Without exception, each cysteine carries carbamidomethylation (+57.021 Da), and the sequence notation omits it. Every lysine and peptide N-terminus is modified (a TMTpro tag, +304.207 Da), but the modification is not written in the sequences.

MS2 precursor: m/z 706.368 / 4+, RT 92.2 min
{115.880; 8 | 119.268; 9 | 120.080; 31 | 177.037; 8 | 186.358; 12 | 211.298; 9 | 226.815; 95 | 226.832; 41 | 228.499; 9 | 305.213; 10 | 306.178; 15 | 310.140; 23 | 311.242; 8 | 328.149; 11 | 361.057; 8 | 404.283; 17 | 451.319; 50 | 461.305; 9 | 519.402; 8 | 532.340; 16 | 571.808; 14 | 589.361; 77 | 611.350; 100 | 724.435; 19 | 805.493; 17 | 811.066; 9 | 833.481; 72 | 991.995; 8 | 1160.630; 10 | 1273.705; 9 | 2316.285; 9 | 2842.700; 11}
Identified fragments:
451.319  y1 +K
611.350  y2 +C
306.178  y2++
724.435  y3 +L
404.283  b1 +V
461.305  b2 +G
532.340  b3 +A
589.361  b4 +G
833.481  b6 +PF
1160.630  b9 +PTE
1273.705  b10 +L
805.493  a6
310.140  int PTE-H2O
328.149  int PTE
120.080  F immonium
305.213  cleaved tag
Candidate sequences: {"VGAGPFPTELFDETGEFLCK": "99%"}
Modifications: only the fixed ones | Chemical formula: C117[13C]14H198N24[15N]4O38S | Calculated monoisotopic mass: 2821.4494 Da | Explained intensity: 65% | Backbone bonds with an ion: 10 of 19 | Order taken from the database: P5-F6, P7-E9, F11-F17

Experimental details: Proteins were subjected to digestion with trypsin. What were the spectra measured on? Orbitrap Fusion Lumos.